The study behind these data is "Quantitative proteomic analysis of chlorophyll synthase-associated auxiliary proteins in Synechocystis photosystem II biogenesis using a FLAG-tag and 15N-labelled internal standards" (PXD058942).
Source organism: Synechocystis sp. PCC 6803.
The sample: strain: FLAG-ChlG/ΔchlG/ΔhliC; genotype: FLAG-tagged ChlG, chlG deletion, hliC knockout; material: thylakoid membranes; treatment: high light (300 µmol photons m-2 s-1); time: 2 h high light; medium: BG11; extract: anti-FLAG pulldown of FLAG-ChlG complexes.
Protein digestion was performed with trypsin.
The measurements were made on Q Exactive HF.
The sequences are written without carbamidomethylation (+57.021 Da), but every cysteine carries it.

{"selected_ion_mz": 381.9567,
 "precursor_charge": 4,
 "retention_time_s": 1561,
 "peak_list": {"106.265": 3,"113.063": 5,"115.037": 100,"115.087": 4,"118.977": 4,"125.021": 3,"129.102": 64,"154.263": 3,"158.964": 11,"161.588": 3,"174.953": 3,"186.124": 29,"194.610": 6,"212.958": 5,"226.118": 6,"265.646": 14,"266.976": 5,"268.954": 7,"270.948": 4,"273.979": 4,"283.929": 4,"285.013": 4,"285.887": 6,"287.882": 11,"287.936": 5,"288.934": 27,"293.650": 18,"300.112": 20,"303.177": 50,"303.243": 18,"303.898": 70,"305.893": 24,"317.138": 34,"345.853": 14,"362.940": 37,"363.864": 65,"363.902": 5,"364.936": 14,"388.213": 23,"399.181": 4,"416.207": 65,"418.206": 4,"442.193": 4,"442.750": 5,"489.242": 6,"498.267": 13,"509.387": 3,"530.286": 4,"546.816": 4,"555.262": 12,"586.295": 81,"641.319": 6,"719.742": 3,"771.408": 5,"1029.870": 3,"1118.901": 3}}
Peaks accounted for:
586.295 y(5)
416.207 b(3)
303.177 y(2)
317.138 b(2)
388.213 a(3)
300.112 b(2)-NH3
293.650 y(5)++
498.267 y(9)-NH3++
489.242 y(4)
641.319 b(5)
771.408 y(7)
442.750 y(8)++
418.206 y(3)
399.181 b(3)-NH3
Top candidate: CRVPQLGKPADQR - 99%
Modifications: only the fixed ones
Molecular formula: C63H109N23O19S
Precursor error: -0.9 ppm
Share of listed intensity explained: 35%
Bonds covered: 8 of 12
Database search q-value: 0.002
Residues the ladder does not order: C1-R2, P4-Q5, G7-K8, Q12-R13